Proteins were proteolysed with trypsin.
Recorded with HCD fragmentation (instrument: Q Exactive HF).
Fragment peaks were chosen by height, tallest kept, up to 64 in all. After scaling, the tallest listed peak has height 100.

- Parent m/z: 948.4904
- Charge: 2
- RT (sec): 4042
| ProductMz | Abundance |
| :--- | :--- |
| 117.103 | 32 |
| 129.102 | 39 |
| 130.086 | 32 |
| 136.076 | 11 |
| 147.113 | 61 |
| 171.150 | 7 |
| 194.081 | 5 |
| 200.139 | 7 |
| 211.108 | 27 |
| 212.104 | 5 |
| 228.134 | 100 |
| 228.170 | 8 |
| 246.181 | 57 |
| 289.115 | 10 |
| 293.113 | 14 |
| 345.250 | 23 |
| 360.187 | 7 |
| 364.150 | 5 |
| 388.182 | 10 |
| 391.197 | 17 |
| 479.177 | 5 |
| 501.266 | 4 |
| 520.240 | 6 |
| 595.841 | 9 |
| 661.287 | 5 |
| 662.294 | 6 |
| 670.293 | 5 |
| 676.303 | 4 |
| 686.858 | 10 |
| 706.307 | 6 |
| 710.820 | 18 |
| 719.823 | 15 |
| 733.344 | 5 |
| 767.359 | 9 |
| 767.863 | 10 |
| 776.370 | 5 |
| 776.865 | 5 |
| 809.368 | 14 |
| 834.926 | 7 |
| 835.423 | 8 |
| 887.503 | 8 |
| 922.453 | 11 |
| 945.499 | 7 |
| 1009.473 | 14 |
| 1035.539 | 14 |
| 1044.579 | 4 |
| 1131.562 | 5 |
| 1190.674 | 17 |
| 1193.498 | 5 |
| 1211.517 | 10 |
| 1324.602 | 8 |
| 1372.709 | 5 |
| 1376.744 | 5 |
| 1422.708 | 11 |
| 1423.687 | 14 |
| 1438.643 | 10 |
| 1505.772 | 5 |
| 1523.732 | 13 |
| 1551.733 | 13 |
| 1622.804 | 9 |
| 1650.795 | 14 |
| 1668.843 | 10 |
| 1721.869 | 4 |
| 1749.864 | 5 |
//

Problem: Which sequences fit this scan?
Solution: VQYEADFRPNMSIVVK - very strong, 99%

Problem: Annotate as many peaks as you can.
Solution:
129.102	y1-H2O+
130.086	y1-NH3+
136.076	Y immonium
147.113	y1+
200.139	a2+
211.108	b2-NH3+
212.104	PN internal
228.134	b2+
228.170	y2-H2O+
246.181	y2+
293.113	YE internal
345.250	y3+
364.150	YEA internal
391.197	b3+
479.177	YEAD internal
520.240	b4+
595.841	y10++
676.303	b11++
706.307	b6+
710.820	b12-H2O++
719.823	b12++
767.359	b13-H2O++
767.863	b13-H2O++ isotope
776.370	b13++
776.865	b13++ isotope
834.926	y14++
835.423	y14++ isotope
887.503	y8+
1009.473	b8+
1190.674	y10+
1376.744	y12+
1438.643	b12+
1505.772	y13+
1523.732	a13+
1551.733	b13+
1622.804	a14+
1650.795	b14+
1668.843	y14+
1721.869	a15+
1749.864	b15+

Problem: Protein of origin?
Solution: Probable receptor-like protein kinase At2g47060 (At2g47060, O80719), residues 332 to 347; number of other genes with the same peptide: 3.

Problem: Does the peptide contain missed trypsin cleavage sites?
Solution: None were missed.

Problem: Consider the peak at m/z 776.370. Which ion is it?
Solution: The identity of the m/z 776.370 peak is b13++: the first 13 residues (VQYEADFRPNMSI), charge 2+.